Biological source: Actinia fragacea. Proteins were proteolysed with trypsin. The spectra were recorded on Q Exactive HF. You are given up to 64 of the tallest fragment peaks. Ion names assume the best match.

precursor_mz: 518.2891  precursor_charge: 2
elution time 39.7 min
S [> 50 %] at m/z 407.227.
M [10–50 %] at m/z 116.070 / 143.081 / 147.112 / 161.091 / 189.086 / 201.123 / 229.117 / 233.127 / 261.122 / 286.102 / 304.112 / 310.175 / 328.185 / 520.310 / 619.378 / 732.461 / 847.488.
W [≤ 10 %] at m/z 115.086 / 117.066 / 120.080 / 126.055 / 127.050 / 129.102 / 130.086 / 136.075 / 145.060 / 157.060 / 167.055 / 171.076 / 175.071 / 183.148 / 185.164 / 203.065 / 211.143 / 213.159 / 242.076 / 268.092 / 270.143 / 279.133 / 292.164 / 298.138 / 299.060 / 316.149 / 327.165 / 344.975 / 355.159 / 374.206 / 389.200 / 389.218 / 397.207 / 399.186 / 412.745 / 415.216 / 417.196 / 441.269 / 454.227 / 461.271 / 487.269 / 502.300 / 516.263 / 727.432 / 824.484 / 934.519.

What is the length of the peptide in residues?
Number of residues: 9.

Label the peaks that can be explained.
129.102: y1-H2O, 130.086: y1-NH3, 136.075: imm. Y, 147.112: y1, 161.091: a2, 171.076: b2-H2O, 175.071: internal-SD-CO, 183.148: internal-LP-CO, 185.164: internal-IV-CO, 189.086: b2, 201.123: internal-DI-CO, 203.065: internal-SD, 211.143: internal-LP, 213.159: internal-IV, 229.117: internal-DI, 233.127: internal-PY-CO, 261.122: internal-PY, 286.102: b3-H2O, 292.164: y2-H2O, 298.138: internal-SDI-H2O, 304.112: b3, 310.175: y2, 316.149: internal-SDI, 328.185: internal-DIV, 374.206: internal-LPY, 389.200: a4, 389.218: y3-H2O, 399.186: b4-H2O, 407.227: y3, 415.216: internal-SDIV, 417.196: b4, 441.269: internal-DIVL, 502.300: y4-H2O, 516.263: b5, 520.310: y4, 619.378: y5, 732.461: y6, 847.488: y7, 934.519: y8

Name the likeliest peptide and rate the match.
1. TSDIVLPYK (0.99)

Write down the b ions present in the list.
b2, b3, b4 and b5.